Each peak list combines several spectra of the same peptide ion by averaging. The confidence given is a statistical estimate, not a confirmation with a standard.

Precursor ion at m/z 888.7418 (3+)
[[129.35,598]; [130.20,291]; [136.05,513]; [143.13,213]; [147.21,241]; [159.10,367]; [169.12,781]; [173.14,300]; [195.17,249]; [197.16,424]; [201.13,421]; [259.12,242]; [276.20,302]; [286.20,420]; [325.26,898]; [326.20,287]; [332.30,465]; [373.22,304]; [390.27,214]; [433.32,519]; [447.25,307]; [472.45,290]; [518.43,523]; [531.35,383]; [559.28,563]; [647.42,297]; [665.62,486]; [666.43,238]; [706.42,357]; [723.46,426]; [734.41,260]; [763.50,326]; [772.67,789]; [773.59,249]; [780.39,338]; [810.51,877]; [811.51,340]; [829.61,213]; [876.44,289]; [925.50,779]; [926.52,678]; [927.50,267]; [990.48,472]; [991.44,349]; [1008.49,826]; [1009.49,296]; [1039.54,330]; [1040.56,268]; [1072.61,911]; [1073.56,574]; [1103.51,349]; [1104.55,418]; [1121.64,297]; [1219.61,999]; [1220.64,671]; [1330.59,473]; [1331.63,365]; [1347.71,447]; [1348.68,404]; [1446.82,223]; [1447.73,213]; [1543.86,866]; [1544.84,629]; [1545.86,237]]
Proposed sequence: QM(ox)NWM(ox)GIDIPVQFFDYEADGKK
Probability correct: 0.98
Alternatives: none close
Modifications: oxidation on M2 and oxidation on M5
Chemical formula: C120H174N28O37S2
Monoisotopic mass: 2663.2036 Da
Matched intensity: 60%
Backbone bonds with an ion: 16 of 21
Stretches of unproven order: Q1-M2, W4-G6, I7-D8, G20-K21
Peak identities:
136.05	imm(Y)
147.21	y1
159.10	imm(W)
259.12	b2-NH3
276.20	b2
332.30	y3
373.22	b3-NH3
390.27	b3
447.25	y4
518.43	y5
559.28	b4-NH3
647.42	y6
723.46	b12^2+ or b5
772.67	y13^2+
780.39	b6
810.51	y7
811.51	y7 isotope
876.44	b7-NH3
925.50	y8
990.48	b8-H2O
991.44	b8-H2O isotope
1008.49	b8
1072.61	y9
1073.56	y9 isotope
1103.51	b9-H2O
1104.55	b9-NH3
1121.64	b9
1219.61	y10
1220.64	y10 isotope
1347.71	y11
1348.68	y11 isotope
1446.82	y12
1447.73	y12 isotope
1543.86	y13
1544.84	y13 isotope

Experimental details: The sample derives from Zea mays. Ions fragmented via HCD. The fragment scans are low resolution (about ±0.5 m/z).